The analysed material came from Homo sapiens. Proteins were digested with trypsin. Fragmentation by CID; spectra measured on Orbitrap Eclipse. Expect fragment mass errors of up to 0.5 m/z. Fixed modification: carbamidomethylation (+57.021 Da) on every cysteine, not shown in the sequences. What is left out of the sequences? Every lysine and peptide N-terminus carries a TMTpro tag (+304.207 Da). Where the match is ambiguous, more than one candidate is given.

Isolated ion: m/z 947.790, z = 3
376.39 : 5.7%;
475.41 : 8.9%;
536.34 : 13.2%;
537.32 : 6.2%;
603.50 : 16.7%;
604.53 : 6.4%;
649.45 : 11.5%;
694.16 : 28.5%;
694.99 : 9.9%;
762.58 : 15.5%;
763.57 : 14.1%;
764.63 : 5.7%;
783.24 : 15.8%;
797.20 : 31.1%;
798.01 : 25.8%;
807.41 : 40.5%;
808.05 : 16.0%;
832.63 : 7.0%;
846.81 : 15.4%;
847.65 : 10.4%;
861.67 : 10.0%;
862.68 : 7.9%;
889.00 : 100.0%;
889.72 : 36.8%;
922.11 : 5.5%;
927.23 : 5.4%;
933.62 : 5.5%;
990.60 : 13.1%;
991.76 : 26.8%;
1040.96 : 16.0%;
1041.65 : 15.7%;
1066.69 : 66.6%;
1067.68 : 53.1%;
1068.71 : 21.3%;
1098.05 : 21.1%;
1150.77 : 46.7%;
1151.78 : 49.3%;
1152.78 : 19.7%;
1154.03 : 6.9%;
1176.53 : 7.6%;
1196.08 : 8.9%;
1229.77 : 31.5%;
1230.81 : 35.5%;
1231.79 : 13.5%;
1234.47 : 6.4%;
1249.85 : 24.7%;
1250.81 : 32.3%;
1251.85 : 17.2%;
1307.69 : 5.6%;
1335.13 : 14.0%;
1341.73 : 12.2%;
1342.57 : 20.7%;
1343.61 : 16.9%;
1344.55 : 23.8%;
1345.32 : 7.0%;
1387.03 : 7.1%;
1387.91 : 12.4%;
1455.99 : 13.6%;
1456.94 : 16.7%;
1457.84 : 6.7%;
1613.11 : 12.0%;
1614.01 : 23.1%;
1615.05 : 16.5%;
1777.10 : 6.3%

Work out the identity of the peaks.
- y4, 536.34
- y5 +L, 649.45
- y6 +L, 762.58
- y7 +V, 861.67
- y8 +E, 990.60
- y9 +C, 1150.77
- y10 +V, 1249.85
- y11 +H, 1387.03
- y11^2, 694.16
- b1 +A, 376.39
- b2 +V, 475.41
- b3 +Q, 603.50
- b7, 1066.69
- b8 +Y, 1229.77
- b11^2 +PEH, 797.20
- b12^2 +V, 846.81
- b15^2 +CEV, 1040.96
- b6-H2O, 933.62
- y4 13C, 537.32
- b3 13C, 604.53
- b7 13C, 1067.68

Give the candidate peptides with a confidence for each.
1. AVQCTSDYPEHVCEVLLTMER, 99%

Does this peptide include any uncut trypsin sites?
Count: 0.

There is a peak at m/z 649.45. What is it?
Assignment for m/z 649.45: y5, i.e. the last 5 residues (LTMER), charge 1+.

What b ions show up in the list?
b1, b2, b3, b7, b8, b11, b12 and b15.

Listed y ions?
y4, y5, y6, y7, y8, y9, y10 and y11.